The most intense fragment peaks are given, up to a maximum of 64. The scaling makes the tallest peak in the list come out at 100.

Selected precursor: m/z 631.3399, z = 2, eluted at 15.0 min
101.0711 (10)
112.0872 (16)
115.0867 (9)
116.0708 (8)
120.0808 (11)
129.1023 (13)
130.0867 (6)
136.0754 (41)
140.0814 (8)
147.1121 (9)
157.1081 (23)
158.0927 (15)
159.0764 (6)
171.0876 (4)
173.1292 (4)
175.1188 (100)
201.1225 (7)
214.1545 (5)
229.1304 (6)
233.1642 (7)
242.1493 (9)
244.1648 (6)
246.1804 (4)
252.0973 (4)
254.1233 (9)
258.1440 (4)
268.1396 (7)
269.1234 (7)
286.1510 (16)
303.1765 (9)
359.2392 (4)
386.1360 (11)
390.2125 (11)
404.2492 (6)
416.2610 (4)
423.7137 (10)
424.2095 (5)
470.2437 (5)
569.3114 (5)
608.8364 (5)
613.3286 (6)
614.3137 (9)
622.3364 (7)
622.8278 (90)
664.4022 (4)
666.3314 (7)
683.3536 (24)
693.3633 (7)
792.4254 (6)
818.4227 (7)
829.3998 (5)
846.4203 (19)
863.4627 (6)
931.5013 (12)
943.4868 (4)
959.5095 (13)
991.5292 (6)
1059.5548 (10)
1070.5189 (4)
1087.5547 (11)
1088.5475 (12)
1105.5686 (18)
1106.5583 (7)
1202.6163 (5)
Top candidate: RNQAVNYIQR (0.99)
Mods: none
Molecular formula: C53H88N20O16
Calculated mass: 1260.6687 Da
Bond coverage: 9 of 9
Protein: Complement C3 isoform X1 (LOC106564830, A0A1S3L7F1)
Location: 1032-1041
Protein's organism: Salmo salar
Neutral mass: 1260.665 Da
Order not shown by the fragments: none
Ions assigned:
175.12	y1+
622.83	p-NH3++
136.08	immonium Y
683.35	b6+
157.11	y1-H2O+
846.42	b7+
1105.57	y9+
112.09	immonium R-NH3
286.15	y2-NH3+
158.09	y1-NH3+
959.51	b8+
931.50	a8+
1088.55	y9-NH3+
1087.55	b9+
101.07	immonium Q
423.71	b7++
254.12	b2-NH3+
303.18	y2+
242.15	internal IQ
818.42	a7+
622.34	p-H2O++
693.36	y5+
666.33	b6-NH3+
991.53	y8+
863.46	y7+
792.43	y6+
829.40	b7-NH3+
214.15	internal IQ-CO
470.24	b4+
569.31	b5+
1070.52	b9-NH3+
416.26	y3+

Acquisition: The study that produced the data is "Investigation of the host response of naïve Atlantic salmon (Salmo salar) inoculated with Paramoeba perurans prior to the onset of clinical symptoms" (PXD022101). Species: Salmo salar. Conditions of this sample: material: blood serum. The proteins were cleaved with trypsin. Fragmentation by HCD; spectra measured on Q Exactive.